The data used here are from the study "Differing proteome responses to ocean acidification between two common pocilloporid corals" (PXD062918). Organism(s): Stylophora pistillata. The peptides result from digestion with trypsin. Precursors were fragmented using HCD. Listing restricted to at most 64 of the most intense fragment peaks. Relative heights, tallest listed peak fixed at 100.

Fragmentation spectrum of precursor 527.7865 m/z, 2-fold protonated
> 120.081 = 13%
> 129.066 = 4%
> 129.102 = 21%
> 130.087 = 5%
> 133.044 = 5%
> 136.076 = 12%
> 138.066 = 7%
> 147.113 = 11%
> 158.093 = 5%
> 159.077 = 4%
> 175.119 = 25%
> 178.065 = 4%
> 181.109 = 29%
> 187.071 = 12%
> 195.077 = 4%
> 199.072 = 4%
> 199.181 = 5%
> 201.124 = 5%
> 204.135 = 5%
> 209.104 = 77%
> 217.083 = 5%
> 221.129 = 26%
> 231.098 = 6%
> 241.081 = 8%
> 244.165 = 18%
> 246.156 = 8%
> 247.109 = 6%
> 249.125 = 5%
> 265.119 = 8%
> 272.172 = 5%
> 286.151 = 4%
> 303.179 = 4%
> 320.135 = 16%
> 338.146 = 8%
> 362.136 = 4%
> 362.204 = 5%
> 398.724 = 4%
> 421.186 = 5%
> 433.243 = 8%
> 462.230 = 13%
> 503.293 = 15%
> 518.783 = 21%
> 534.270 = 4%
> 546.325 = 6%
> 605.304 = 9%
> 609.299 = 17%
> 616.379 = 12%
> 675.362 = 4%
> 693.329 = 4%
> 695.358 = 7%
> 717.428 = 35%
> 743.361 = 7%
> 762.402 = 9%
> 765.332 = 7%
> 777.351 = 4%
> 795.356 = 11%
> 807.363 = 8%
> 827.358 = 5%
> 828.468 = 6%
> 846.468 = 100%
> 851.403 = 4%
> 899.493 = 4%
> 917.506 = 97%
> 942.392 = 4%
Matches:
#1 HAETISLQR [high]
PTMs: none
Precursor mass error: +1.6 ppm
Explained intensity: 58%
Measured neutral mass: 1053.558 Da
Stretches of unproven order: S6-L7
Fragment assignments: y1 175.119, y2 303.179, y4 503.293, y5 616.379, y6 717.428, y7 846.468, y8 917.506, b2 209.104, b3 338.146, y1-NH3 158.093, y2-NH3 286.151, y8-H2O 899.493, b3-H2O 320.135, b4-H2O 421.186, b5-H2O 534.270, a2 181.109, parent-H2O^2+ 518.783, internal-IS 201.124, internal-ET 231.098